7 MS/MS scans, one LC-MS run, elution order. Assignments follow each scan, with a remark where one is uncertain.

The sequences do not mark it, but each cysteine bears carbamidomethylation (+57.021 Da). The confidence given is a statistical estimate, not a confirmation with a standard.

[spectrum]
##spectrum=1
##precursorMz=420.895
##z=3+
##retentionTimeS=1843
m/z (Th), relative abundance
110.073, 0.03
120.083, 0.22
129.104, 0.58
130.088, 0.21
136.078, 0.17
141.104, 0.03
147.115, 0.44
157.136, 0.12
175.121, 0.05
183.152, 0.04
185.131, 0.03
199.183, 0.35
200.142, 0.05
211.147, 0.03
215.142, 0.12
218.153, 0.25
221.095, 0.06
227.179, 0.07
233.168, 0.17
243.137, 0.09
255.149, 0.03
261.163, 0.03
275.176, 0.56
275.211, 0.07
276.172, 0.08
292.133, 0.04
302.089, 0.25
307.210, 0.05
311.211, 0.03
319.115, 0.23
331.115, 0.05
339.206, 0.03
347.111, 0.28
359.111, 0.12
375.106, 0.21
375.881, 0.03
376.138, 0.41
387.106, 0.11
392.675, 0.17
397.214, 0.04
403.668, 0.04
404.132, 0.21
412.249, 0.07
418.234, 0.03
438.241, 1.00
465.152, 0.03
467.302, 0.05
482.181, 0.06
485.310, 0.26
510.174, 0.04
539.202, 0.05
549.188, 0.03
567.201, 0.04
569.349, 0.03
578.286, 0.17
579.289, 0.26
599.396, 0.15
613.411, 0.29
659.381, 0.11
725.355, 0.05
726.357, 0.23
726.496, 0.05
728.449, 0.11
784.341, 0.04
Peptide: APLIEM(+15.99)EADKK [0.60]
Matched peaks: 130.09 y1-NH3, 141.10 a2, 147.12 y1, 275.21 y2

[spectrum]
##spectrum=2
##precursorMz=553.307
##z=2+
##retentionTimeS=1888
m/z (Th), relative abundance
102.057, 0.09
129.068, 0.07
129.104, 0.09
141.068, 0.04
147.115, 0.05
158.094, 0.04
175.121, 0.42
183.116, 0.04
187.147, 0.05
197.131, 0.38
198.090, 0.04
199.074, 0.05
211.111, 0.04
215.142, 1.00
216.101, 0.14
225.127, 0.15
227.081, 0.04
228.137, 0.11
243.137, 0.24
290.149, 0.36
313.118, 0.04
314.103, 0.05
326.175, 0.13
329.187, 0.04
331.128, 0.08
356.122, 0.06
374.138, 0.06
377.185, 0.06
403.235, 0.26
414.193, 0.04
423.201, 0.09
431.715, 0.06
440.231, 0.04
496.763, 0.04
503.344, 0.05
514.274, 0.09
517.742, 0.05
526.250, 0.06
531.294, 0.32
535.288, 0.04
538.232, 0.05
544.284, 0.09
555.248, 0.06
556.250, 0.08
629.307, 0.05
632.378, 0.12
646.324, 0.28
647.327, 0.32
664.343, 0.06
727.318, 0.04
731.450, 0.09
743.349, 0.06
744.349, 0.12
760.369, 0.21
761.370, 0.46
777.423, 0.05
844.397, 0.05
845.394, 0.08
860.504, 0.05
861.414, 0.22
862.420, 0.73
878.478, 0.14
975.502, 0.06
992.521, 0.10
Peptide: INTLEEMKK [0.90]
Mods: none | Bonds covered: 5 of 8 | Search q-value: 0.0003
Matched peaks: 102.06 imm. E, 129.10 y1-H2O, 147.12 y1, 211.11 b2-NH3, 228.14 b2, 329.19 b3, 496.76 y8^2, 664.34 y5, 777.42 y6, 878.48 y7, 975.50 y8-NH3, 992.52 y8
Likely co-fragmented peptide: ELTNDQLDR/2 at m/z 552.28, with 175.12 y1, 243.14 b2, 290.15 y2, 403.24 y3, 531.29 y4, 646.32 y5, 760.37 y6, 861.41 y7

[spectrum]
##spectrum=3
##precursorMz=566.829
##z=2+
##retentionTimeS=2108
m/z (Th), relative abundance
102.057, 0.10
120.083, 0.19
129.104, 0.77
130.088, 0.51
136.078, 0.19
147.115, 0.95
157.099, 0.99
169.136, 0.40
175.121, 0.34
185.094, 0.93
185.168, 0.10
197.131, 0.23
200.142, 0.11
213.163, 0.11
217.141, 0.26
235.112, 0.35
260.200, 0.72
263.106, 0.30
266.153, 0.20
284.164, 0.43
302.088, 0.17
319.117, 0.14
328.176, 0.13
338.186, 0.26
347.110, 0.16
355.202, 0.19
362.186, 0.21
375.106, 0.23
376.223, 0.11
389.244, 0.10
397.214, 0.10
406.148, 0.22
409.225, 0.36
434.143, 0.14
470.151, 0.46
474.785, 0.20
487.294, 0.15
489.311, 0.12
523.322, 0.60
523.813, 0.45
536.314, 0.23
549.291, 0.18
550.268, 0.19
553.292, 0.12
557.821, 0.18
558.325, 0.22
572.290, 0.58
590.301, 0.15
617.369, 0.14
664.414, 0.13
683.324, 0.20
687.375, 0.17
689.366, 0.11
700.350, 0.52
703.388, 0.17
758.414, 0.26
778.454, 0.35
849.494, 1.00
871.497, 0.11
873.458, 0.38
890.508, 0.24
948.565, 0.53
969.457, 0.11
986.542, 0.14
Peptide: SPVANKFEIK [0.99]
Mods: none | Bonds covered: 8 of 9 | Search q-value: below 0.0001
Matched peaks: 102.06 imm. E, 120.08 imm. F, 129.10 y1-H2O, 130.09 y1-NH3, 147.12 y1, 157.10 a2, 169.14 int PV-CO, 185.09 b2, 197.13 int PV, 260.20 y2, 266.15 b3-H2O, 284.16 b3, 355.20 b4, 389.24 y3, 474.79 y8^2, 536.31 y4, 557.82 prec-H2O^2, 558.33 prec-H2O^2+i, 664.41 y5, 778.45 y6, 849.49 y7, 873.46 b8, 948.57 y8, 986.54 b9

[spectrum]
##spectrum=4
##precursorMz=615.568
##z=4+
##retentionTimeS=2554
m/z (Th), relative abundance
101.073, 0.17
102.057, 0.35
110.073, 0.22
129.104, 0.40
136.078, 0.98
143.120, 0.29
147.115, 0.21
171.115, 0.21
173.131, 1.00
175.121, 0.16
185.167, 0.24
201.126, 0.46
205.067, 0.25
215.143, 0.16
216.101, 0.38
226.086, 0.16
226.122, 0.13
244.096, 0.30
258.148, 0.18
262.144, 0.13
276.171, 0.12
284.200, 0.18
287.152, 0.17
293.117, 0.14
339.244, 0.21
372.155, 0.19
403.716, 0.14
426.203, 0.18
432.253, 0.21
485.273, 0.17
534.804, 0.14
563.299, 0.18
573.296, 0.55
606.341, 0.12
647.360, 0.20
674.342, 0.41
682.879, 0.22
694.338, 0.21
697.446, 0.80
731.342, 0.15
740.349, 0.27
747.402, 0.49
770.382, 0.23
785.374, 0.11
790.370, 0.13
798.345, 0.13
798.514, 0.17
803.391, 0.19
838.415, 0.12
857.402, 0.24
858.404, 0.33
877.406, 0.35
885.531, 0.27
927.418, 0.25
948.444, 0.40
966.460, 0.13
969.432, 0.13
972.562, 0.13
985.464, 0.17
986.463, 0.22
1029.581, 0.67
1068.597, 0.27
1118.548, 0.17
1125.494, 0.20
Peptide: KVLESAGFHVPAGAEYETPEEAK [0.90]
Mods: none | Bonds covered: 9 of 22 | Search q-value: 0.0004
Matched peaks: 102.06 imm. E, 110.07 imm. H, 129.10 y1-H2O, 136.08 imm. Y, 147.12 y1, 201.13 y2-NH3, 216.10 int SAG, 226.12 int PAG, 287.15 y5^2, 426.20 int PAGAE, 485.27 b9^2, 534.80 b10^2, 573.30 y5, 647.36 b13^2, 674.34 y6, 682.88 b14^2, 747.40 b15^2, 785.37 y7-H2O, 803.39 y7, 948.44 y8-H2O, 966.46 y8, 986.46 y19-H2O^2, 1068.60 b10
Likely co-fragmented peptide: NEQYMMGLDK/2 at m/z 614.78, with 244.10 b2, 262.14 y2, 372.16 b3, 432.25 y4, 694.34 y6, 857.40 y7, 985.46 y8

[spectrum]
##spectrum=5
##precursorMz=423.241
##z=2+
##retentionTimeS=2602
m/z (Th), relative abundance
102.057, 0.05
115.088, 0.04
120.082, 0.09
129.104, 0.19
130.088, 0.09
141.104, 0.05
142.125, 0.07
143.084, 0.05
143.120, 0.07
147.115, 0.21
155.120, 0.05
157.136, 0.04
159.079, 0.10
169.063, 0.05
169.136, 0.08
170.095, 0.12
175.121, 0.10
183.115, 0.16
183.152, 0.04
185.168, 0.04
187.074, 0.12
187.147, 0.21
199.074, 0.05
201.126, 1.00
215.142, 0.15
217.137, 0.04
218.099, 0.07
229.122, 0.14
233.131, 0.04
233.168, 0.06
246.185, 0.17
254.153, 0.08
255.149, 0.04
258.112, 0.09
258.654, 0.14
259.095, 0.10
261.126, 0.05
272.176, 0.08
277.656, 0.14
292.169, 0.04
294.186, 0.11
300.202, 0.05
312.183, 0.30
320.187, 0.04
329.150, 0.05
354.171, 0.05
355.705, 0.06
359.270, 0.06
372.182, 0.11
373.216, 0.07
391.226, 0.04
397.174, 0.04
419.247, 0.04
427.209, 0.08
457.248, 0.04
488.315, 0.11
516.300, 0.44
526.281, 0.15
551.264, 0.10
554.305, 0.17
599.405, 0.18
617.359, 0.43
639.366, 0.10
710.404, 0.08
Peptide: DLEEIVK [0.99]
Mods: none | Bonds covered: 5 of 6 | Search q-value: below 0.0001
Matched peaks: 102.06 imm. E, 129.10 y1-H2O, 130.09 y1-NH3, 147.12 y1, 201.13 a2, 229.12 b2, 246.19 y2, 354.17 int LEE-H2O, 359.27 y3, 372.18 int LEE, 488.32 y4, 617.36 y5
Likely co-fragmented peptide: EGIDAAALVDHR/3 at m/z 422.89, with 175.12 y1, 187.07 b2, 312.18 y2, 427.21 y3, 526.28 y4, 639.37 y5, 710.40 y6

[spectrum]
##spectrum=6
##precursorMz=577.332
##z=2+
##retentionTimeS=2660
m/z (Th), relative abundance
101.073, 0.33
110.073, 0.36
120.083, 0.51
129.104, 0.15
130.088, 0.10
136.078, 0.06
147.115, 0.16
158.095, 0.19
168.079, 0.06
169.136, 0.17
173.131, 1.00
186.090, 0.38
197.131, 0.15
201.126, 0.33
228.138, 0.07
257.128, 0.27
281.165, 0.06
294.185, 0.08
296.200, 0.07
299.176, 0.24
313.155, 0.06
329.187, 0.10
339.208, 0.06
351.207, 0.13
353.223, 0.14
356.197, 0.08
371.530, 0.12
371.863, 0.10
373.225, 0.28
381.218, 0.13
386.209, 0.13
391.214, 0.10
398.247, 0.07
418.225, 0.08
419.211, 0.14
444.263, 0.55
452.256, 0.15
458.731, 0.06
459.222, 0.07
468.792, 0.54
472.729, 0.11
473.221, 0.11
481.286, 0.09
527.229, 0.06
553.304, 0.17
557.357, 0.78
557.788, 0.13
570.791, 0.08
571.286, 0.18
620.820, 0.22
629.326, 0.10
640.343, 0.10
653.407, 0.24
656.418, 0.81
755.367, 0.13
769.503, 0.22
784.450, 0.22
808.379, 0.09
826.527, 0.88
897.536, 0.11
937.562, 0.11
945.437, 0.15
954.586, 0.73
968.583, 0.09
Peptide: NAAIMPLQAPK [0.90]
Mods: none | Bonds covered: 5 of 10 | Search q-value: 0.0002
Matched peaks: 101.07 imm. Q, 129.10 y1-H2O, 130.09 y1-NH3, 147.12 y1, 158.10 a2, 168.08 b2-H2O, 186.09 b2, 257.13 b3, 653.41 y6, 784.45 y7, 897.54 y8, 968.58 y9
Likely co-fragmented peptide: TVQGLVIAPTR/2 at m/z 577.86, with 201.13 b2, 329.19 b3, 373.23 y3, 386.21 b4, 444.26 y4, 656.42 y6, 769.50 y7, 826.53 y8, 954.59 y9

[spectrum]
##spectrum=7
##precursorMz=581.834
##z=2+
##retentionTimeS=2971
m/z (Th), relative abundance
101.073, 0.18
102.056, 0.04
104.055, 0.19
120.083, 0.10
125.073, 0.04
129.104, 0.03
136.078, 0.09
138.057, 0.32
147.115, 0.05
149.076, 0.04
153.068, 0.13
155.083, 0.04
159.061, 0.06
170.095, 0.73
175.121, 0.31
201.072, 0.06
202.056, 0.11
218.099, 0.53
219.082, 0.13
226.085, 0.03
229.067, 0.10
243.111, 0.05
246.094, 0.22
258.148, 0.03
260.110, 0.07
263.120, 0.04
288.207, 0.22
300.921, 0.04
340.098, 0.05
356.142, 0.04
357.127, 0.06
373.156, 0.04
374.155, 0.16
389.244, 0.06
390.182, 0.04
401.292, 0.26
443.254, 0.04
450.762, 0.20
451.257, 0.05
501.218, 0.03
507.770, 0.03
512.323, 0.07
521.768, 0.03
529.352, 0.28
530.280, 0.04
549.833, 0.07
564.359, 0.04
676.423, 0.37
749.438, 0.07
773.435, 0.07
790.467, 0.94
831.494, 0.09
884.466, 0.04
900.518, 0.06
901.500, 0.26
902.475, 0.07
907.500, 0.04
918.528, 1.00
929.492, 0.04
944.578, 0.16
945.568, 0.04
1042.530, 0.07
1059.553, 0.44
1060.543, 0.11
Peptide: AM(+15.99)LDTLIIEK [0.90]
Mods: oxidation on M2 | Bonds covered: 4 of 9 | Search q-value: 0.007
Matched peaks: 102.06 imm. E, 104.06 imm. M, 129.10 y1-H2O, 147.12 y1, 155.08 b2-CH4SO, 201.07 b2-H2O, 219.08 b2, 258.15 y2-H2O, 389.24 y3, 549.83 prec-CH4SO^2, 831.49 y7, 944.58 y8
Likely co-fragmented peptide: NMQNFQLLR/2 at m/z 582.31, with 175.12 y1, 246.09 b2, 288.21 y2, 374.16 b3, 401.29 y3, 529.35 y4, 676.42 y5, 790.47 y6, 918.53 y7

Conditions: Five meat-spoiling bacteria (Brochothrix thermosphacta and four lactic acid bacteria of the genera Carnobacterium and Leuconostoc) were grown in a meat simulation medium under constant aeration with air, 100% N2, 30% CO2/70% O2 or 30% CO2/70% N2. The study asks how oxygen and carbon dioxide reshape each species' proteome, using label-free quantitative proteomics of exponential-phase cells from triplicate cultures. Experimental condition: material: bacterial cells; medium: meat simulation medium; time: exponential growth phase. The digesting enzyme was trypsin. Spectra were acquired by HCD fragmentation; the instrument was Q Exactive HF-X.